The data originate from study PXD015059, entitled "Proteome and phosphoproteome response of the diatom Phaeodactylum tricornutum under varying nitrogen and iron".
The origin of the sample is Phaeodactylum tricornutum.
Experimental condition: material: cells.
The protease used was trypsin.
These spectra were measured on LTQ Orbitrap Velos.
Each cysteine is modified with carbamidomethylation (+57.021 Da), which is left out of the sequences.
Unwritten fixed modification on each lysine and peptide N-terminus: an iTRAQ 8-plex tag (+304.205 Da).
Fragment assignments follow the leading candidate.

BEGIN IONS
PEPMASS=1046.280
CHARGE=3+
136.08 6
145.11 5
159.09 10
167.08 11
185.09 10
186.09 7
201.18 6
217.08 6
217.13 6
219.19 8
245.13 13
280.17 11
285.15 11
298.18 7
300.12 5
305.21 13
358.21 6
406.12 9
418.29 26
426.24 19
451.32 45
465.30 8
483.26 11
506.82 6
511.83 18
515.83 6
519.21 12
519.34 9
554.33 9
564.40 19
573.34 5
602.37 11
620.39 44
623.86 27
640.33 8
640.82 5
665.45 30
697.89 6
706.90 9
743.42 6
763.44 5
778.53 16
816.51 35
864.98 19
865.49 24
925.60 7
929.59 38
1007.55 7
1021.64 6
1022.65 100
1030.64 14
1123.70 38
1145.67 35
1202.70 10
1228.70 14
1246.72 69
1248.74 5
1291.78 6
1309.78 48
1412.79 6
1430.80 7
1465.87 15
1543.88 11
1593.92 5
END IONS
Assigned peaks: 451.32 y1 | 564.40 y2 | 665.45 y3 | 778.53 y4 | 925.60 y5 | 1022.65 y6 | 511.83 y6++ | 1123.70 y7 | 1309.78 y8 | 1465.87 y10 | 1593.92 y11 | 418.29 b1 | 519.34 b2 | 620.39 b3 | 816.51 b5 | 929.59 b6 | 1030.64 b7 | 1145.67 b8 | 1246.72 b9 | 1430.80 b11 | 1543.88 b12 | 1291.78 y8-H2O | 602.37 b3-H2O | 1228.70 b9-H2O | 1412.79 b11-H2O | 167.08 internal PS-H2O | 185.09 internal PS | 186.09 internal QG | 217.08 internal TD | 217.13 internal PF-CO | 245.13 internal PF | 285.15 internal QGV | 298.18 internal TPV | 358.21 internal PFL | 426.24 internal PSIQ | 483.26 internal PSIQG | 159.09 imm(W) | 305.21 whole tag
Peptide candidates:
1. ITTPVLTDTPSIQGVWTPFLTLK	high
PTMs: only the fixed ones
Molecular formula: C133[13C]14H238N32[15N]2O40
Theoretical neutral mass: 3135.8045 Da
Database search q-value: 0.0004
Measured neutral mass: 3135.818 Da
Order taken from the database: P4-V5, P10-S11, G14-V15